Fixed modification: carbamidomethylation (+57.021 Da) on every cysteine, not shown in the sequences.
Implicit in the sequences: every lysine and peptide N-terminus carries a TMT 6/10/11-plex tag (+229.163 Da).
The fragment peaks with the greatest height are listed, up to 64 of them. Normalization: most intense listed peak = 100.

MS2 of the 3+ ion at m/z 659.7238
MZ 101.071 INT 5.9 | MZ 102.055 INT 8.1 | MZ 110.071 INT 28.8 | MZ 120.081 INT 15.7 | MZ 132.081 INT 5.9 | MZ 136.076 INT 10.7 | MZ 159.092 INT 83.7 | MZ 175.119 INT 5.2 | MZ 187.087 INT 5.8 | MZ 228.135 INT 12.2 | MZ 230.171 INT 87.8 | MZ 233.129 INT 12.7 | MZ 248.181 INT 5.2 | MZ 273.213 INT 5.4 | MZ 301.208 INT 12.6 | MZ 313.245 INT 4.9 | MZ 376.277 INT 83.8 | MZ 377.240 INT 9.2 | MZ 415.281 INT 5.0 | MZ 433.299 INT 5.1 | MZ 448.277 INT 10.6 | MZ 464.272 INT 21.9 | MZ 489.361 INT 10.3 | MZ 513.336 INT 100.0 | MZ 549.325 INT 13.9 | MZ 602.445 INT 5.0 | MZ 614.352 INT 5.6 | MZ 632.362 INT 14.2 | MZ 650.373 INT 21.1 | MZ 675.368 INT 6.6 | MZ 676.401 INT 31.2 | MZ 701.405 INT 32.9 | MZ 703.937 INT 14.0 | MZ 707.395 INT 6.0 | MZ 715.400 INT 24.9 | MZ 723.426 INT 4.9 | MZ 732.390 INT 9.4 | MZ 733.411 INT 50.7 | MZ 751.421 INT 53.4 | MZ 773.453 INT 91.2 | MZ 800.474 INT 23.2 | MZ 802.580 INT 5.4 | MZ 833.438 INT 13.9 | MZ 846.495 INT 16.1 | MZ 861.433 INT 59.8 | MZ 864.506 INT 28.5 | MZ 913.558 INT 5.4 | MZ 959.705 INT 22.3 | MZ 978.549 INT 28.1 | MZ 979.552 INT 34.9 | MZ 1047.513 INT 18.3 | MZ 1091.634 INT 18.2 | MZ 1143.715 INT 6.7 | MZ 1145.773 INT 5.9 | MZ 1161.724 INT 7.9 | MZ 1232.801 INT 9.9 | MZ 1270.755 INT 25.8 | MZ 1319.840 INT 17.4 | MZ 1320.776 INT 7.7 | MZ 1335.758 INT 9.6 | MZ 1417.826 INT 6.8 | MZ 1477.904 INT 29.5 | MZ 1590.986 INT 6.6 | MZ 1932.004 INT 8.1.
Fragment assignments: 376.277 y1, 513.336 y2, 676.401 y3, 773.453 y4, 301.208 b1, 448.277 b2, 549.325 b3, 650.373 b4, 751.421 b5, 864.506 b6, 978.549 b7, 1091.634 b8, 632.362 b4-H2O, 733.411 b5-H2O, 846.495 b6-H2O, 273.213 a1, 723.426 a5, 228.135 internal LN, 110.071 imm. H, 120.081 imm. F, 136.076 imm. Y, 230.171 tag ion
Peptide call: AFTTTLNLLPYHK
P(correct): 0.99
Mods: only the fixed ones
Elemental formula: C88[13C]8H151N19[15N]2O23
Intensity explained: 54%
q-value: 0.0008
Protein: Nardilysin (NRDC, O43847)
Protein positions: 1136-1148
Organism: Homo sapiens
Order not shown by the fragments: none

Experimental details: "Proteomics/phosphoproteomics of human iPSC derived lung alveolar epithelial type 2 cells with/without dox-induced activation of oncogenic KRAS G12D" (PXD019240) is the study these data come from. The sample comes from Homo sapiens. Conditions of this sample: strain: iPSC line with NKX2-1 GFP and SFTPC tdTomato reporters; material: iPSC-derived alveolar epithelial type 2 cells; genotype: doxycycline-inducible KRAS G12D in AAVS1; extract: whole proteome; tmt mix: doxycycline vs vehicle. The protease used was trypsin. Mass spectrometer used: Q Exactive HF-X. The software merged each recognised isotope cluster into one peak at charge 1.